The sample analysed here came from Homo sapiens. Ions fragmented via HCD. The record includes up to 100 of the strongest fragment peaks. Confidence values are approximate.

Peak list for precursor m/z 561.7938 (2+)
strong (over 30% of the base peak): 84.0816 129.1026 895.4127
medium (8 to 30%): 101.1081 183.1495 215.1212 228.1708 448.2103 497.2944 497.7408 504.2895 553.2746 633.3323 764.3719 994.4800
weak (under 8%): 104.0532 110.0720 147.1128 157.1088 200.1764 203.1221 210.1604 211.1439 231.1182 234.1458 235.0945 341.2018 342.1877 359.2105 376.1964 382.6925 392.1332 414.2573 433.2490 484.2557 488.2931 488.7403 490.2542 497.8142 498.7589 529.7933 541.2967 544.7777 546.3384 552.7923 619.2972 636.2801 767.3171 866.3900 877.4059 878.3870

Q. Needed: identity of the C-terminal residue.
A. Lysine (K).

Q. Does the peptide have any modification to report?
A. No, none to report.

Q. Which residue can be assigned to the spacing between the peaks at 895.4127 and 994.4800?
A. For a gap of 99.0673, the match is valine (V), with residue mass 99.0684.

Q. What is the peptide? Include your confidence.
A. KVMMEGGRSK 99%

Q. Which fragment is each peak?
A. 84.0816 K-NH3 immonium, 101.1081 a1+, 104.0532 M immonium, 129.1026 y1-H2O+, 147.1128 y1+, 200.1764 a2+, 203.1221 internal VM-CO, 210.1604 b2-H2O+, 211.1439 b2-NH3+, 228.1708 b2+, 231.1182 internal VM, 234.1458 y2+, 341.2018 b3-H2O+, 342.1877 b3-NH3+, 359.2105 b3+, 382.6925 y7++, 392.1332 internal MME, 448.2103 y8++, 488.7403 b9++, 490.2542 b4+, 497.7408 y9++, 504.2895 y5+, 552.7923 prec-H2O++, 553.2746 prec-NH3++, 619.2972 b5+, 633.3323 y6+, 764.3719 y7+, 877.4059 y8-H2O+, 878.3870 y8-NH3+, 895.4127 y8+, 994.4800 y9+